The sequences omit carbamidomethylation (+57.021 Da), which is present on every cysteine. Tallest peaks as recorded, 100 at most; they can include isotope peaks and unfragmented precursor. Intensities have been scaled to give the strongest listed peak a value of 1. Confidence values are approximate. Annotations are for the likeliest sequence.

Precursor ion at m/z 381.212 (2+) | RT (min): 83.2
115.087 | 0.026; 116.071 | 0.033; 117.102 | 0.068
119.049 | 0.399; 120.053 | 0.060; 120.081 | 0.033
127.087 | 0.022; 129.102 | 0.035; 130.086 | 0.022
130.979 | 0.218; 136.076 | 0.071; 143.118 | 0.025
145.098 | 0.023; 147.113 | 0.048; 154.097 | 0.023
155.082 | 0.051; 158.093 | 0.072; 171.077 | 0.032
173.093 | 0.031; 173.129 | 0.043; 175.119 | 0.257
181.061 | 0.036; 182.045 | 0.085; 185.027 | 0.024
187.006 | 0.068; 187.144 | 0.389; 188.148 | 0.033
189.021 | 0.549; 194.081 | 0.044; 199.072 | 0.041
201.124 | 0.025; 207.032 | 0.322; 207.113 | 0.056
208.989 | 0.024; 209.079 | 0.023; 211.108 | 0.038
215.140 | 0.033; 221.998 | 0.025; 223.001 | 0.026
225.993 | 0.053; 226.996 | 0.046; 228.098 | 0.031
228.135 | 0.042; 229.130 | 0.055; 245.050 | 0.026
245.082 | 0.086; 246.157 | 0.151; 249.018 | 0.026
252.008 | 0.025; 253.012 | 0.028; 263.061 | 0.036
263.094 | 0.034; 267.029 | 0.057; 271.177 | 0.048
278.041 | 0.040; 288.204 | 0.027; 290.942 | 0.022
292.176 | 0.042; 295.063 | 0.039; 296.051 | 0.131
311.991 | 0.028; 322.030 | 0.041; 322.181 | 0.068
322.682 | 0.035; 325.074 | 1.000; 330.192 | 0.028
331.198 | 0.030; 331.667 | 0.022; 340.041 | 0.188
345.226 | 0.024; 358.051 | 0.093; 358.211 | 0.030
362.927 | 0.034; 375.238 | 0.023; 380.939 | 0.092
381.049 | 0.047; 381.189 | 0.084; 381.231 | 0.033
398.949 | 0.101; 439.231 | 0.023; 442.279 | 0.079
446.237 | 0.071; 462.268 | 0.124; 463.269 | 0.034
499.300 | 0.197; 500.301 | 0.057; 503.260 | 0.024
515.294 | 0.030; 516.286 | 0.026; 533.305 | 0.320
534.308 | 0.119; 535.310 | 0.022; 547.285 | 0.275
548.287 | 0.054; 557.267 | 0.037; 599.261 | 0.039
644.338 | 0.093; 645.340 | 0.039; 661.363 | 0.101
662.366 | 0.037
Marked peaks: 175.119 y_1 +R, 246.157 y_2 +A, 446.237 y_4 +AE, 547.285 y_5 +T, 215.140 b_2 +TL, 158.093 y_1-NH3, 229.130 y_2-NH3, 187.144 a_2, 188.148 a_2 M+1, 548.287 y_5 M+1
Ranked matches:
1. TLTAEAR: almost certain, 99%
Modified residues: none
Calculated monoisotopic mass: 760.4079 Da
Explained intensity: 17%
Source protein: Probable uroporphyrin-III C-methyltransferase HemD (Uroporphyrinogen III methylase) (Urogen III methylase) (SUMT) (Urogen III methylase) (UROM) (hemD, Q6MX34)
Species: Mycobacterium tuberculosis
Probable second peptide in the scan: VQASSLR, 2+, precursor 380.72. Ions: 228.135 b_2, 288.204 y_2, 375.238 y_3, 462.268 y_4, 533.305 y_5, 661.363 y_6

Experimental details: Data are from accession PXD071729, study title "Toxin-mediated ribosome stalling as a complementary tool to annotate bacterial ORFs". The sample analysed here came from Mycobacterium tuberculosis H37Rv. The digest was prepared with trypsin. For these measurements the instrument was Orbitrap Eclipse.